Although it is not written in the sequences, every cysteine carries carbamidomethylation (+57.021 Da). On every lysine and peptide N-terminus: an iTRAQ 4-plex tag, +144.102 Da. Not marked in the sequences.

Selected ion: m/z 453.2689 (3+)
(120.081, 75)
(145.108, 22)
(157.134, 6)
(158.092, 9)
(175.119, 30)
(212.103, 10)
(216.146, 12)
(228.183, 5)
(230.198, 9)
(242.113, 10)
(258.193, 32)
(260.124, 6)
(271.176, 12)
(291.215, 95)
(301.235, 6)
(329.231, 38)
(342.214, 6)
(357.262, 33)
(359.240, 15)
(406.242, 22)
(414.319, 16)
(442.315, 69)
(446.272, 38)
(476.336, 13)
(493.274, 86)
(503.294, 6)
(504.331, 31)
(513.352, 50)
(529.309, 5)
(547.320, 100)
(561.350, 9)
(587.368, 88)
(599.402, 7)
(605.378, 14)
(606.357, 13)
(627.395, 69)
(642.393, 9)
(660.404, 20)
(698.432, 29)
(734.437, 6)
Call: LVFTFISDK
Probability correct: 99%
Other possibilities: none
Modified residues: only the fixed ones
Molecular formula: C60[13C]6H104N12[15N]2O16
Error: -3.5 ppm
Protein: Fibrous sheath-interacting protein 2 (Fsip2, A2ARZ3)
Residues: 5896-5904
Species: Mus musculus
Observed mass: 1356.785 Da
Peak labels: y1+ +K (291.215) | y2+ +D (406.242) | y3+ +S (493.274) | y4+ +I (606.357) | b1+ +L (258.193) | b2+ +V (357.262) | b3+ +F (504.331) | b4+ +T (605.378) | b4-H2O+ (587.368) | b5-H2O+ (734.437) | a1+ (230.198) | a3+ (476.336) | Imm-F (120.081) | tag ion (145.108)

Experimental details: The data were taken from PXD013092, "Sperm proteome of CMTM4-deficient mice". This sample is of Mus musculus origin. Sample details: material: sperm; itraq mix: Cmtm4 knockout and wild type. Proteins were proteolysed with trypsin. Acquired on Q Exactive.